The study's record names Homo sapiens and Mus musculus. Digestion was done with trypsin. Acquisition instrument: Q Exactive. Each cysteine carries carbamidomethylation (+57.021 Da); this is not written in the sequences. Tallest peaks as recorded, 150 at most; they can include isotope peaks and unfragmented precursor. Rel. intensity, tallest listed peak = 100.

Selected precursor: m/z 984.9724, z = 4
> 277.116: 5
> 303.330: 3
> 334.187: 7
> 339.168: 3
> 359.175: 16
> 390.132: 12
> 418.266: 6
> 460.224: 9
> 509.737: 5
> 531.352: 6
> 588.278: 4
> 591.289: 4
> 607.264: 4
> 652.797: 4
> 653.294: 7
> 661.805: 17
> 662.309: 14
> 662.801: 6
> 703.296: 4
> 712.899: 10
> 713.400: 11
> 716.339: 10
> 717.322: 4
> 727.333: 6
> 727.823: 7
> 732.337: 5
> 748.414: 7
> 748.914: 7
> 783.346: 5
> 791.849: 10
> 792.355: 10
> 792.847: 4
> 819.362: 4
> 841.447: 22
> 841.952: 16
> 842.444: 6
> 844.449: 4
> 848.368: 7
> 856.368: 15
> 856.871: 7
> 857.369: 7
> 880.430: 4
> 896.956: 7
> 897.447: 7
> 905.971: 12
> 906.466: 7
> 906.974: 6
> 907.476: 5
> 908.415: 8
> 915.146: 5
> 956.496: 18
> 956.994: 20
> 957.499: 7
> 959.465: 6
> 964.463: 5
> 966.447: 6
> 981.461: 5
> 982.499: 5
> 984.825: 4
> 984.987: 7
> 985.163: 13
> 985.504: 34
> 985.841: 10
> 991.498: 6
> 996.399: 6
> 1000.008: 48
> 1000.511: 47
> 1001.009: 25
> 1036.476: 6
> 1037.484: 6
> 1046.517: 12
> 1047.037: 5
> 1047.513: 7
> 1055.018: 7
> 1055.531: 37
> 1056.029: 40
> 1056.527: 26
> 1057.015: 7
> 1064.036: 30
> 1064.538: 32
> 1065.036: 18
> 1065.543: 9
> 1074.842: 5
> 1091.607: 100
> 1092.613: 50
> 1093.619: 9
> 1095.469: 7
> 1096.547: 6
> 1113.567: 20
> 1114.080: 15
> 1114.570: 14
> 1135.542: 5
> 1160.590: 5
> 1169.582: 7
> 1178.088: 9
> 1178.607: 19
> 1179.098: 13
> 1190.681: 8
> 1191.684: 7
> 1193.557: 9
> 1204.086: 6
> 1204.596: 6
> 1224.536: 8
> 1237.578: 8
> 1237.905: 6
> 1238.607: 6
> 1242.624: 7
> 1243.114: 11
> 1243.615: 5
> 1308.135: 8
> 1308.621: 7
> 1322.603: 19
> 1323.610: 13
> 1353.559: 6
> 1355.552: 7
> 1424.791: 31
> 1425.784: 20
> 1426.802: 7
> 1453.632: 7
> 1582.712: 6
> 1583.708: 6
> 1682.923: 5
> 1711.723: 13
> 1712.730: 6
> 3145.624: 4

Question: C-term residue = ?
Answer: It is lysine (K).

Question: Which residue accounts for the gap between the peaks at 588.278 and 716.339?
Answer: With a residue mass of 128.059, glutamine (Q) matches the gap of 128.061.

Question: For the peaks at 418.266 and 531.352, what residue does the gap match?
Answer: The peaks are 113.086 apart, matching leucine or isoleucine (L/I) with residue mass 113.084.

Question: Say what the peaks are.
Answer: 277.116 int. FE | 334.187 int. PHV | 359.175 b3 | 390.132 int. EME | 418.266 y4 | 460.224 b4 | 531.352 y5 | 588.278 b5 | 652.797 b11-H2O²⁺ | 653.294 b11-NH3²⁺ | 661.805 b11²⁺ | 662.309 b11²⁺ isotope | 712.899 y13²⁺ | 713.400 y13²⁺ isotope | 716.339 b6 | 727.333 b12²⁺ | 748.414 y14²⁺ | 748.914 y14²⁺ isotope | 783.346 b13-NH3²⁺ | 791.849 b13²⁺ | 792.355 b13²⁺ isotope | 841.447 y16²⁺ | 841.952 y16²⁺ isotope | 856.368 b14²⁺ | 856.871 b14²⁺ isotope | 857.369 b14²⁺ 2nd isotope | 896.956 y17-H2O²⁺ | 905.971 y17²⁺ | 906.466 y17²⁺ isotope | 906.974 y17²⁺ 2nd isotope | 907.476 y17²⁺ 3rd isotope | 956.496 y18²⁺ | 956.994 y18²⁺ isotope | 957.499 y18²⁺ 2nd isotope | 959.465 b8 | 964.463 y26³⁺ | 991.498 y19-NH3²⁺ | 1000.008 y19²⁺ | 1000.511 y19²⁺ isotope | 1001.009 y19²⁺ 2nd isotope | 1055.018 y20-H2O²⁺ | 1055.531 y20-NH3²⁺ | 1056.029 y20-NH3²⁺ isotope | 1056.527 y20-NH3²⁺ 2nd isotope | 1064.036 y20²⁺ | 1064.538 y20²⁺ isotope | 1065.036 y20²⁺ 2nd isotope | 1065.543 y20²⁺ 3rd isotope | 1091.607 y10 | 1092.613 y10 isotope | 1093.619 y10 2nd isotope | 1113.567 y21²⁺ | 1169.582 y22-NH3²⁺ | 1178.088 y22²⁺ | 1190.681 y11 | 1191.684 y11 isotope | 1193.557 b10 | 1242.624 y23²⁺ | 1308.135 y24²⁺ | 1322.603 b11 | 1323.610 b11 isotope | 1424.791 y13 | 1425.784 y13 isotope | 1453.632 b12 | 1582.712 b13 | 1583.708 b13 isotope | 1711.723 b14 | 1712.730 b14 isotope

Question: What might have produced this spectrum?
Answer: NIMTQQKDSFEMEEVQSTEGEAPHVPATYQLGLTK (0.99)

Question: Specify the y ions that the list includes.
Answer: y4, y5, y10, y11, y13, y14, y16, y17, y18, y19, y20, y21, y22, y23, y24 and y26.

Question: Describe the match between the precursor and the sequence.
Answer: Expected m/z 984.9712; deviation +1.2 ppm.

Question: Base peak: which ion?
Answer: At m/z 1091.607 the ion is y10, which denotes the last 10 residues (PATYQLGLTK), charge 1+.

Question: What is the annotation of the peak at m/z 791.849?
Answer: You are looking at b13²⁺ at m/z 791.849, which corresponds to the first 13 residues (NIMTQQKDSFEME), charge 2+.